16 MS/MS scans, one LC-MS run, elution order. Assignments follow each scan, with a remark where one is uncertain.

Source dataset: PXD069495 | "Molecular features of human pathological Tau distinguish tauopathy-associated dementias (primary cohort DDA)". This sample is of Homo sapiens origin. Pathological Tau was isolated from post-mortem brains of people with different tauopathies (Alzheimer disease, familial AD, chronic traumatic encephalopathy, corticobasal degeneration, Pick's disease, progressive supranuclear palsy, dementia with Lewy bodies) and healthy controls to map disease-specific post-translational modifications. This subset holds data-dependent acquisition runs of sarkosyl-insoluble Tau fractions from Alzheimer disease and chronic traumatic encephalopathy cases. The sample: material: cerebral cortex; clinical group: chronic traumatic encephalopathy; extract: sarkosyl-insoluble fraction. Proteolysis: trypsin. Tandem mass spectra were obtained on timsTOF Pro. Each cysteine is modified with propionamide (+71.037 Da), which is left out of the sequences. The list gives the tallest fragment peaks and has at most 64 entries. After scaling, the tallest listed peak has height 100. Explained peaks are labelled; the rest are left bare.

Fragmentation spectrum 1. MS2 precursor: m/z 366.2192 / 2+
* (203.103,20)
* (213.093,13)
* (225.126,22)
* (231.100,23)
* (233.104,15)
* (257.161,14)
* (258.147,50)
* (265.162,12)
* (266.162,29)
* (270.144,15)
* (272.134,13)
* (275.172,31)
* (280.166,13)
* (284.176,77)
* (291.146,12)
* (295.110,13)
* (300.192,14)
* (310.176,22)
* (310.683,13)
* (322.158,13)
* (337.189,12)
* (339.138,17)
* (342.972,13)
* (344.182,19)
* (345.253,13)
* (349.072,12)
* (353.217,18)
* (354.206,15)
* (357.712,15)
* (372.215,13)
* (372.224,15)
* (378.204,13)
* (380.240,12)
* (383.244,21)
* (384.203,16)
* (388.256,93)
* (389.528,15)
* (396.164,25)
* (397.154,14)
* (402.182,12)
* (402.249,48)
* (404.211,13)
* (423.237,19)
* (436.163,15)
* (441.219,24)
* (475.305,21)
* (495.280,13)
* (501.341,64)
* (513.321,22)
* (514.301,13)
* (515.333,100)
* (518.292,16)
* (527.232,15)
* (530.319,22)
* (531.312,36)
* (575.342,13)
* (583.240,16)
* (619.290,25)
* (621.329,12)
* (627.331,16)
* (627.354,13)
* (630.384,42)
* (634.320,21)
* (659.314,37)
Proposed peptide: no confident match
Measured neutral mass: 730.424 Da

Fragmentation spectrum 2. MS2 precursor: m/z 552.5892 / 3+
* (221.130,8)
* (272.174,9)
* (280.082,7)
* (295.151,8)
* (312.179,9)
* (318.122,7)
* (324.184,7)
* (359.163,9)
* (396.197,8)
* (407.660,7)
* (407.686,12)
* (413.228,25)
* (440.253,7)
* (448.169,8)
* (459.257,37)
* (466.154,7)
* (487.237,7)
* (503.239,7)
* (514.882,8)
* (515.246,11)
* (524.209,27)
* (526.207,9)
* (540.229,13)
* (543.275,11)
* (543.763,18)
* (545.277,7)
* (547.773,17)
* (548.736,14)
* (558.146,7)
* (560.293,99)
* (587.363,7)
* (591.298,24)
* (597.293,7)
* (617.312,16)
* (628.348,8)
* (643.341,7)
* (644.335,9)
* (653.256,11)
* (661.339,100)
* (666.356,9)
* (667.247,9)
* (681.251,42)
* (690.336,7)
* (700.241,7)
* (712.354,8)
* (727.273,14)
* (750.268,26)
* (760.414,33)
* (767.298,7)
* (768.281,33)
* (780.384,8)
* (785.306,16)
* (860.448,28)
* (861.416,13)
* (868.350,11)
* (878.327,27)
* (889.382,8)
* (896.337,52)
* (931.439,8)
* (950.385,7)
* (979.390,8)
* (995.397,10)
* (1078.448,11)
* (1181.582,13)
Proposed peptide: no reliable match
Measured neutral mass: 1654.746 Da

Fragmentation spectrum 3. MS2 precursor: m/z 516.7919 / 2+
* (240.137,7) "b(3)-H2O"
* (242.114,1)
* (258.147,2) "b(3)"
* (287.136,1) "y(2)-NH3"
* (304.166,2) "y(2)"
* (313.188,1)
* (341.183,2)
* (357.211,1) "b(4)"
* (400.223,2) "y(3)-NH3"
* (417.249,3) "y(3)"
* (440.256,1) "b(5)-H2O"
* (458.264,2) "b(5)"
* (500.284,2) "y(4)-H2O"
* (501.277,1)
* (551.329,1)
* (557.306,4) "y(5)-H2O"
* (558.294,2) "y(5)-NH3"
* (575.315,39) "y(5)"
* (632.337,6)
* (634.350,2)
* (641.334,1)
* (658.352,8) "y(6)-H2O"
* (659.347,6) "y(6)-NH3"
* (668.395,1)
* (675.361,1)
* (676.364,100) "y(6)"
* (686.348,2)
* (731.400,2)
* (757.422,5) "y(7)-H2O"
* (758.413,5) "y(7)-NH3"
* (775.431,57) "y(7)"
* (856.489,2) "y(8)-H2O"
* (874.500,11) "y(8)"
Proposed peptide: GTVVTGTLER
Estimated confidence: 95%
Other candidates: n/a
Source protein: Elongation factor Tu, mitochondrial (TUFM, P49411)
Organism: Homo sapiens
Measured neutral mass: 1031.569 Da

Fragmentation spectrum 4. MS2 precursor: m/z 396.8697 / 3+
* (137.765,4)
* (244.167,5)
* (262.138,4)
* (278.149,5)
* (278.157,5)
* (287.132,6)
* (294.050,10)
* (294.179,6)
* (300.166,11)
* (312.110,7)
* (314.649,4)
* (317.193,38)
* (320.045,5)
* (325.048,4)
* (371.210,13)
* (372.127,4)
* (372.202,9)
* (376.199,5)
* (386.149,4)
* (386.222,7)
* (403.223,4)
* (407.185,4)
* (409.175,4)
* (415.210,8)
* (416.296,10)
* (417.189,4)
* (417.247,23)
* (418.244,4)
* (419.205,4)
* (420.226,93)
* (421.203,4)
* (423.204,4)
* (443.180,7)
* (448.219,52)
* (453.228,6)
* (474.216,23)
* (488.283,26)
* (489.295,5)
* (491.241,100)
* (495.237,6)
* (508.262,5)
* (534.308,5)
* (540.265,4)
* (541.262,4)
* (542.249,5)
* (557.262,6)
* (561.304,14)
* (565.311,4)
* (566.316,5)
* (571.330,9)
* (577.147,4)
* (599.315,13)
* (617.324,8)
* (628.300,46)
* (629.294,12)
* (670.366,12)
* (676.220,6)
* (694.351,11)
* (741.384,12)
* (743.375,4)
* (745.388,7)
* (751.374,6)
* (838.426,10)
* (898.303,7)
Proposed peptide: unknown
Measured neutral mass: 1187.587 Da

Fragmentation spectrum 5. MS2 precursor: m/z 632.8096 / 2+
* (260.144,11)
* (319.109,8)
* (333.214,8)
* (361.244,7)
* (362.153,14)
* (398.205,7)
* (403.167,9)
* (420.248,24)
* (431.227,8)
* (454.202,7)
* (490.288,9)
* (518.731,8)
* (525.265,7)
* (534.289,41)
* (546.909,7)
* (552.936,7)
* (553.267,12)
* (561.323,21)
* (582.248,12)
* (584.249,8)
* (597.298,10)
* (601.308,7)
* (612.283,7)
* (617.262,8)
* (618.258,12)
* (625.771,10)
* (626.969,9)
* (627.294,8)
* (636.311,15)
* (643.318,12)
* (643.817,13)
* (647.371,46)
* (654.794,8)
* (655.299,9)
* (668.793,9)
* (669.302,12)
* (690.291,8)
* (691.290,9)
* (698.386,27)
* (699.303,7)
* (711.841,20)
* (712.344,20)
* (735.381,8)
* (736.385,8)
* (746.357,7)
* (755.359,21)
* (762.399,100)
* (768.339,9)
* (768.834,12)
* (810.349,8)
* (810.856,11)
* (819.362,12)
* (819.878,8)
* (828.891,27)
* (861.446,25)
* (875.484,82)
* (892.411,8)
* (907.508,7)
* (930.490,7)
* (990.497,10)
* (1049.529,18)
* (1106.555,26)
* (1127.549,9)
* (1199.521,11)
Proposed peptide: none found
Measured neutral mass: 1263.605 Da

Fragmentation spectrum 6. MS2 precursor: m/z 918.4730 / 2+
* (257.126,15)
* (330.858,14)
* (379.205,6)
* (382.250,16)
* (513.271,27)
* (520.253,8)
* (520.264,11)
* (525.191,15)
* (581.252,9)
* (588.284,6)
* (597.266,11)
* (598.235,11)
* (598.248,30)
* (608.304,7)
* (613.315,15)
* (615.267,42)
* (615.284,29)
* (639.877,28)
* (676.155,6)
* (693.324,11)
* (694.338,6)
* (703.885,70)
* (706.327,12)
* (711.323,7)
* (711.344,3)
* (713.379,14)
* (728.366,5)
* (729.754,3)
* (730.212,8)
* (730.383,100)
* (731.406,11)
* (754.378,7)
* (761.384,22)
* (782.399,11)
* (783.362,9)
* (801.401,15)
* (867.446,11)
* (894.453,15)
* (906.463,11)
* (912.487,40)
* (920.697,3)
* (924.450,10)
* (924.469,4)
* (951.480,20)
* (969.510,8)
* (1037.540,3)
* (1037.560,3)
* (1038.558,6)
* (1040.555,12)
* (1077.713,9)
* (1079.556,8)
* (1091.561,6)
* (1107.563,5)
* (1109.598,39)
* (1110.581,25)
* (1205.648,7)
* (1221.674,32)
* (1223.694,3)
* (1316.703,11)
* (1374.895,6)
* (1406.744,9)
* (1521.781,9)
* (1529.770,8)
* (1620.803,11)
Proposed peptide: not identified
Measured neutral mass: 1834.931 Da

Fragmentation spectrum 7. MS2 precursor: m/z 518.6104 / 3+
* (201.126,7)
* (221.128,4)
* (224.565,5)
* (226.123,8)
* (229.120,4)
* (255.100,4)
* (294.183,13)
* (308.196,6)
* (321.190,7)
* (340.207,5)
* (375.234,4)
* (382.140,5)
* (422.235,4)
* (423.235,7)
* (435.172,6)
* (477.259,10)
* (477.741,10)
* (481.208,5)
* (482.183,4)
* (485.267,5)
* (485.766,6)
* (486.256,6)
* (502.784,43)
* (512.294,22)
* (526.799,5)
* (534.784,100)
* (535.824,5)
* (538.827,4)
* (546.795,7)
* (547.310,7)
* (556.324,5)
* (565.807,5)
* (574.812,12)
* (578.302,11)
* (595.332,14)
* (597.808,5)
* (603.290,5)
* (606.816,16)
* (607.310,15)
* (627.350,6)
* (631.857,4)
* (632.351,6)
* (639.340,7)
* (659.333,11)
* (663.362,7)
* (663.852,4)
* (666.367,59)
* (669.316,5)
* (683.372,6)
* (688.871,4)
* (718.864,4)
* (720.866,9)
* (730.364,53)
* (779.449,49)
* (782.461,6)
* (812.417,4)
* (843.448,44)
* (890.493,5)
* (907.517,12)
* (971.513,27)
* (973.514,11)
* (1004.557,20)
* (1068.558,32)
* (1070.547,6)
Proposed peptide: unknown
Measured neutral mass: 1552.809 Da

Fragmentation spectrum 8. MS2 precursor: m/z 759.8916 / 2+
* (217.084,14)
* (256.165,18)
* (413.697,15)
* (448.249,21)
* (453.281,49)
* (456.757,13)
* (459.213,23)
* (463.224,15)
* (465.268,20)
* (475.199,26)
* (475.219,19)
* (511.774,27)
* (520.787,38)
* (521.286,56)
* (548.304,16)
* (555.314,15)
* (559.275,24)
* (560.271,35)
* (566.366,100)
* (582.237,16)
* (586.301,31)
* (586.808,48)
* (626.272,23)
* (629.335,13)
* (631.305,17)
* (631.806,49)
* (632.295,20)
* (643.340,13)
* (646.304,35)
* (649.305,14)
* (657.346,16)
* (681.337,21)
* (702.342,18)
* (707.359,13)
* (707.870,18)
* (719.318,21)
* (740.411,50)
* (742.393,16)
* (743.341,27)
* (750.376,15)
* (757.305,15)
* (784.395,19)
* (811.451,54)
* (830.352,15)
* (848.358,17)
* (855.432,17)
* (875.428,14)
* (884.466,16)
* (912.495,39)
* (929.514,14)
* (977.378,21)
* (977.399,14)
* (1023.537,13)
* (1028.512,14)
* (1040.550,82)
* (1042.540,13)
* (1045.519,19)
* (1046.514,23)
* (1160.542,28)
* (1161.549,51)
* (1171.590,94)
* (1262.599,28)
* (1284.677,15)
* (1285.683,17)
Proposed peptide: not identified
Measured neutral mass: 1517.769 Da

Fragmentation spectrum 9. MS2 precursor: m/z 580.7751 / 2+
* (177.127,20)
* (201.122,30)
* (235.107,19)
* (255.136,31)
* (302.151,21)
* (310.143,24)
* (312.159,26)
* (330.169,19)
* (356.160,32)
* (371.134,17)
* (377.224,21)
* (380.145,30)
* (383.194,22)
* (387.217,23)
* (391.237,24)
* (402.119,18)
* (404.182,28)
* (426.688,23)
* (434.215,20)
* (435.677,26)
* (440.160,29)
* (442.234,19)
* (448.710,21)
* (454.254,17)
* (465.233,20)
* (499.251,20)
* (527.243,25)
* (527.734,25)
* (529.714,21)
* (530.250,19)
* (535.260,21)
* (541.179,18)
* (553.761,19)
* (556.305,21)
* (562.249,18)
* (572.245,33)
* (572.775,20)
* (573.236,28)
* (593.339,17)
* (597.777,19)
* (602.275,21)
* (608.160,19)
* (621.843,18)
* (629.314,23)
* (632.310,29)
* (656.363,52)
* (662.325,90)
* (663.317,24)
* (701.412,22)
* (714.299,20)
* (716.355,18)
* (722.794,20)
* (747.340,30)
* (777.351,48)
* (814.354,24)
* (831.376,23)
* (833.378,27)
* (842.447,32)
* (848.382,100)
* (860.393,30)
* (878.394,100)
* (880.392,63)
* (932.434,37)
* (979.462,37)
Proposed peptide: unassigned
Measured neutral mass: 1159.536 Da

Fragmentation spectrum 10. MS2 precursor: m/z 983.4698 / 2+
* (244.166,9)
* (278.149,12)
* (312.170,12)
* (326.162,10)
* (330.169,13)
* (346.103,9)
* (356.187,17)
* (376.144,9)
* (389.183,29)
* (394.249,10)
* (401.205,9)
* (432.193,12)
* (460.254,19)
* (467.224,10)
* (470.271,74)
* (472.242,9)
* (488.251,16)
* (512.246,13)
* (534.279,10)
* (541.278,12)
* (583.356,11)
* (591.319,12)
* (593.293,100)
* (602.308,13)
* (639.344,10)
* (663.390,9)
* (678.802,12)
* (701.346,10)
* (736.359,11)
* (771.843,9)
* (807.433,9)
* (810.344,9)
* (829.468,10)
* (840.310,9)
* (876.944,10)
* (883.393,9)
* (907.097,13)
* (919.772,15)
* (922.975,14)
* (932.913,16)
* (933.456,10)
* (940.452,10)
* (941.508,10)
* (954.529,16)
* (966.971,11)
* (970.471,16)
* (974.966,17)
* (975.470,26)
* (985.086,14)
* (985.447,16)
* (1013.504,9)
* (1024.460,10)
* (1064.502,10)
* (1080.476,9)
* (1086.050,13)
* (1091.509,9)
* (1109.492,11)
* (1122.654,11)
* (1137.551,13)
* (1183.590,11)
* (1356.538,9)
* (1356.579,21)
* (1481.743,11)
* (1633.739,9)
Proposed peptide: unknown
Measured neutral mass: 1964.925 Da

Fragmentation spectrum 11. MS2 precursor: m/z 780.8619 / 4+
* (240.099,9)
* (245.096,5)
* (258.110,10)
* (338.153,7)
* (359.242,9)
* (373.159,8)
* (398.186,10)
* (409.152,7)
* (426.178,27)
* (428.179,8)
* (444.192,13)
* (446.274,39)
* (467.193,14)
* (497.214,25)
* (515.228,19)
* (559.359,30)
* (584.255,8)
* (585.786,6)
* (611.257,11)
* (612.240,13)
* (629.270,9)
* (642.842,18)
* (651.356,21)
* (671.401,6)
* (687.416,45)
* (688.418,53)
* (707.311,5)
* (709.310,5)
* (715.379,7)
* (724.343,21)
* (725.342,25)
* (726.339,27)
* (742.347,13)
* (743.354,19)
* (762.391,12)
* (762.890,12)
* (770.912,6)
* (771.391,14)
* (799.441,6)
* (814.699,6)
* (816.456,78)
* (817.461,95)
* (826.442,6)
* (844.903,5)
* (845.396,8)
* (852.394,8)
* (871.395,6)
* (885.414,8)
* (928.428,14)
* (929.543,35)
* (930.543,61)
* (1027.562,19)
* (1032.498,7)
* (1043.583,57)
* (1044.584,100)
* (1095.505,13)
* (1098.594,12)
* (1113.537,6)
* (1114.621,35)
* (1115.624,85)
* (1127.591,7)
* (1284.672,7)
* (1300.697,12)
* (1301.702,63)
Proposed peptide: unassigned
Measured neutral mass: 3119.418 Da
Part of the spectrum fits: EQWANLEQLSAIR/2 at m/z 779.40, with b(2) 258.110, y(3) 359.242, y(4) 446.274, b(4) 515.228, y(5) 559.359, b(5) 629.270, y(6) 687.416, b(6) 742.347, y(7) 816.456, b(7) 871.395, y(8) 929.543, y(9) 1043.583, y(10) 1114.621, y(11) 1300.697

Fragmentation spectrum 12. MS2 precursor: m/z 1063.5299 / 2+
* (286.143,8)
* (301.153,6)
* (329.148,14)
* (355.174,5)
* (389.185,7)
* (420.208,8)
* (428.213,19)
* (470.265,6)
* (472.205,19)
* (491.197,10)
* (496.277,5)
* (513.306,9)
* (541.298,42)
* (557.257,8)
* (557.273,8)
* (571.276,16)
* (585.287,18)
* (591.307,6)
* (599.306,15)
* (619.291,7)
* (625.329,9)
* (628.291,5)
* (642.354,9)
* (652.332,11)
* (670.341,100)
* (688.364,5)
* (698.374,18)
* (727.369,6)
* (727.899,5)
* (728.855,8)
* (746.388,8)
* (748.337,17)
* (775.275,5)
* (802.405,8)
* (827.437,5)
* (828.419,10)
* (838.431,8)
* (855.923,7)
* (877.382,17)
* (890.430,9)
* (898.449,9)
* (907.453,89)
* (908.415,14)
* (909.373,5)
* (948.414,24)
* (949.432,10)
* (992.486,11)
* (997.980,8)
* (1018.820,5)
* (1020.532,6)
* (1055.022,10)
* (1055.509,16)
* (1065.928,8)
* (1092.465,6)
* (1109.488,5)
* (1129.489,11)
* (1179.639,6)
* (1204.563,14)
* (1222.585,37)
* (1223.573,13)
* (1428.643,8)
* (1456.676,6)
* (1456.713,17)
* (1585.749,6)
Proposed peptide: unidentified
Measured neutral mass: 2125.045 Da

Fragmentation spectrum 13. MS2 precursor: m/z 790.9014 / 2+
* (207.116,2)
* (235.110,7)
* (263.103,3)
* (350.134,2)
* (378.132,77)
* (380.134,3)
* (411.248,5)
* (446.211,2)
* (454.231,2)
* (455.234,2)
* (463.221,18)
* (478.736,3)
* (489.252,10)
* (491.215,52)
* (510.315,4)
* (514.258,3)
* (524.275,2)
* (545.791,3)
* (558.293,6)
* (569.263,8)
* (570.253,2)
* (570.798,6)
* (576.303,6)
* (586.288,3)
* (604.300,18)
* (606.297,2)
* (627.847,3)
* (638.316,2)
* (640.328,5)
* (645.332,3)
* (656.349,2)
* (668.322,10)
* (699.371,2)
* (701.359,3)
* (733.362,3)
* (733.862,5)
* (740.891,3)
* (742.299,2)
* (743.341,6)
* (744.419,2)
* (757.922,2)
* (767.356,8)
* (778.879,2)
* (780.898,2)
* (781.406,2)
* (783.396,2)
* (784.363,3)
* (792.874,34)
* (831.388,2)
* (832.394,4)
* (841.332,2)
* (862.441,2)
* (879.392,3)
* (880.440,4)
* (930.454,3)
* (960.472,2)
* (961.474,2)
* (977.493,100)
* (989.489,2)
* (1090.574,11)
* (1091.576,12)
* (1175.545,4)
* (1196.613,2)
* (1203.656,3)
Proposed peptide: unassigned
Measured neutral mass: 1579.788 Da

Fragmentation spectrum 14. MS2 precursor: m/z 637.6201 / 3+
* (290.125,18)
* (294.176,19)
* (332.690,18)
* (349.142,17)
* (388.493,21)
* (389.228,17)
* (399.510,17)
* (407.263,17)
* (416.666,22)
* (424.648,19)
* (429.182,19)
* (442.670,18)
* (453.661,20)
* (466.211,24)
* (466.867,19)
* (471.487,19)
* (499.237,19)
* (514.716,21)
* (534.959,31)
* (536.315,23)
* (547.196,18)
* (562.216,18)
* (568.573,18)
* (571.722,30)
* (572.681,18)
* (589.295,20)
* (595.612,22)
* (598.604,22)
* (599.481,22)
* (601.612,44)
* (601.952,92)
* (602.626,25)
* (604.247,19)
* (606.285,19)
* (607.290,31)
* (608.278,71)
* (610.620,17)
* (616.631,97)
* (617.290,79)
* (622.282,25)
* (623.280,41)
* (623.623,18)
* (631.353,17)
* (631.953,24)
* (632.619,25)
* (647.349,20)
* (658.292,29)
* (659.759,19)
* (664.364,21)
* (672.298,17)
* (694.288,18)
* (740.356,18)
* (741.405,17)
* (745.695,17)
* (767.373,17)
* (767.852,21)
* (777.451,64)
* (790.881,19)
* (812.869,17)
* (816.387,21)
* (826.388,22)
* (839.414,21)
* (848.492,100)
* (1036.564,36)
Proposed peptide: unknown
Measured neutral mass: 1909.838 Da

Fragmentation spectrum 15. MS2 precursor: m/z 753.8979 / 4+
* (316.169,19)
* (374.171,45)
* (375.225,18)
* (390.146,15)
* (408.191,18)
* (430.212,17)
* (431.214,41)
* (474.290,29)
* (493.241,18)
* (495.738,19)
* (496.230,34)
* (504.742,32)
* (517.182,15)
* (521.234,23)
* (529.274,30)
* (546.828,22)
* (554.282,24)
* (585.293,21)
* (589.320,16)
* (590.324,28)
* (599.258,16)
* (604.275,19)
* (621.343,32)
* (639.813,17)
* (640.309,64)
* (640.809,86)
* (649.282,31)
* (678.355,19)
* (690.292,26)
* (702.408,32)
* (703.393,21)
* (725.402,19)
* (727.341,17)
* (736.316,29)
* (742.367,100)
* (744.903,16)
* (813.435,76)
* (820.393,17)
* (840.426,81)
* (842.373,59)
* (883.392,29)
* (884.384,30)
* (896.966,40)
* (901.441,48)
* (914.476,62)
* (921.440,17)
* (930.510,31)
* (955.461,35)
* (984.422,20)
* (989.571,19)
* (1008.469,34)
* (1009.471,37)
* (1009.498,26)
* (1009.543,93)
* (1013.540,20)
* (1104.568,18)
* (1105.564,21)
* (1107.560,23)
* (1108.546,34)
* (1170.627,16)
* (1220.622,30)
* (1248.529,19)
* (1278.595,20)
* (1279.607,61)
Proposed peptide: unassigned
Measured neutral mass: 3011.562 Da
Part of the spectrum fits: LICCDILDVLDK/2 at m/z 752.89, with y(3) 375.225, y(4) 474.290, y(5) 589.320, b(5) 690.292, y(6) 702.408, y(8) 930.510

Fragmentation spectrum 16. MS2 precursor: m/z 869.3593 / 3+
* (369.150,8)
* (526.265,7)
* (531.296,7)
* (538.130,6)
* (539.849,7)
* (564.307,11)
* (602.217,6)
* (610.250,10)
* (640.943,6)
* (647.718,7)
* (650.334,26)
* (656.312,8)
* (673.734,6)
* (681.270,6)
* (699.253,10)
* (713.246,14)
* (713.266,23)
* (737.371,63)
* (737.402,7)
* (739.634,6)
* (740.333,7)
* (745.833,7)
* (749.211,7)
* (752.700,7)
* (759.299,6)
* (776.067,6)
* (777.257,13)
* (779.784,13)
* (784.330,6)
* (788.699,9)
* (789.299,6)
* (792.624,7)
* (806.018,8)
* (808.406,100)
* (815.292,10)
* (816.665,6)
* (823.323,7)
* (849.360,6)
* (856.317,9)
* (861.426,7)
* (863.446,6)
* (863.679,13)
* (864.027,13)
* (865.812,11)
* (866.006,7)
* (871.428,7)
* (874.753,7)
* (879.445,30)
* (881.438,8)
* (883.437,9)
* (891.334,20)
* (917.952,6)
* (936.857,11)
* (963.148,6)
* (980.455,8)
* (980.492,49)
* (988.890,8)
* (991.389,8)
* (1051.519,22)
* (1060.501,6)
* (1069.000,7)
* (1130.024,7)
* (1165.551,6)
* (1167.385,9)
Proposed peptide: no peptide assigned
Measured neutral mass: 2605.056 Da